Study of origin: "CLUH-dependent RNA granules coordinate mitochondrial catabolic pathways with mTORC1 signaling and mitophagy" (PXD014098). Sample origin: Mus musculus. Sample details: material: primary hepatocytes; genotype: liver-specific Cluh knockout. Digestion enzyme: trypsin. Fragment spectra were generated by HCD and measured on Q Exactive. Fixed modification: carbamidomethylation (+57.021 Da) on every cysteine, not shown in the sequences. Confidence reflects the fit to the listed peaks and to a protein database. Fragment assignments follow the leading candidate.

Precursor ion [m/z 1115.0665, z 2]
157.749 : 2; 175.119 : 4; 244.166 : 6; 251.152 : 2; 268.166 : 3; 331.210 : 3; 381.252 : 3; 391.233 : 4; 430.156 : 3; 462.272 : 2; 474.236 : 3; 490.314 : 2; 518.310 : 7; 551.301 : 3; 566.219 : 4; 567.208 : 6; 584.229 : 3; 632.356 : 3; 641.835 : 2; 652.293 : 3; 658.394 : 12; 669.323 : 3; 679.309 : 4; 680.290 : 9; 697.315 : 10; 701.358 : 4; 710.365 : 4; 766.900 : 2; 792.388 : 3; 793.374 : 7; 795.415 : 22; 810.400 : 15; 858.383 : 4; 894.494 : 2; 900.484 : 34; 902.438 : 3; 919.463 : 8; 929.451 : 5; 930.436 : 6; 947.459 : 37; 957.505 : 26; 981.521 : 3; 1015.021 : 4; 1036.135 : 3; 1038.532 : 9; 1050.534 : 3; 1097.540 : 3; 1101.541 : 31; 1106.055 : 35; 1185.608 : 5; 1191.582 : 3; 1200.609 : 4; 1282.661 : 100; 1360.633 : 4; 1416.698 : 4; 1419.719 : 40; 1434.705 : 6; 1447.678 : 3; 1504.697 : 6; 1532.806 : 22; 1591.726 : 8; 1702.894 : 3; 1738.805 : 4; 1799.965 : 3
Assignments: 1282.661 (y12) | 1419.719 (y13) | 947.459 (b9) | 1106.055 (p-H2O²⁺) | 900.484 (y17²⁺) | 957.505 (y18²⁺) | 1532.806 (y14) | 795.415 (y7) | 810.400 (b8) | 697.315 (b7) | 1038.532 (y10) | 680.290 (b7-NH3) | 919.463 (a9) | 518.310 (int PGILH) | 793.374 (b8-NH3) | 567.208 (b6-NH3) | 1434.705 (b14) | 930.436 (b9-NH3) | 929.451 (b9-H2O) | 1185.608 (y11) | 566.219 (b6-H2O) | 679.309 (b7-H2O) | 701.358 (y13-H2O²⁺) | 175.119 (y1) | 1416.698 (b14-H2O) | 710.365 (y13²⁺) | 1015.021 (y19²⁺) | 430.156 (b4) | 1702.894 (y16) | 584.229 (b6) | 331.210 (y3) | 981.521 (y9) | 1799.965 (y17) | 1050.534 (y20²⁺) | 792.388 (b8-H2O) | 551.301 (y5) | 1191.582 (b11) | 268.166 (int PGI) | 381.252 (int PGIL) | 669.323 (a7) | 894.494 (y8) | 766.900 (y14²⁺) | 251.152 (int LH) | 641.835 (y12²⁺)
Candidate: EADNPGILHPFGSVPFGYGVR [90%]
Elemental formula: C103H149N27O29
Precursor mass error: +7.6 ppm
Intensity explained: 82%
Backbone bonds with an ion: 17 of 20
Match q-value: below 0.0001
Source protein: Sterol 26-hydroxylase, mitochondrial (Cyp27a1, Q9DBG1)
Location: 457-477
Species: Mus musculus
Observed mass: 2228.118 Da
Likely interfering peptide: AVSSFFSGSCVPCADPVAFPK (2+), giving 244.166 (y2) | 391.233 (y3) | 462.272 (y4) | 658.394 (y6) | 1101.541 (y10) | 1200.609 (y11) | 1360.633 (y12) | 1447.678 (y13) | 1504.697 (y14) | 1591.726 (y15) | 1738.805 (y16)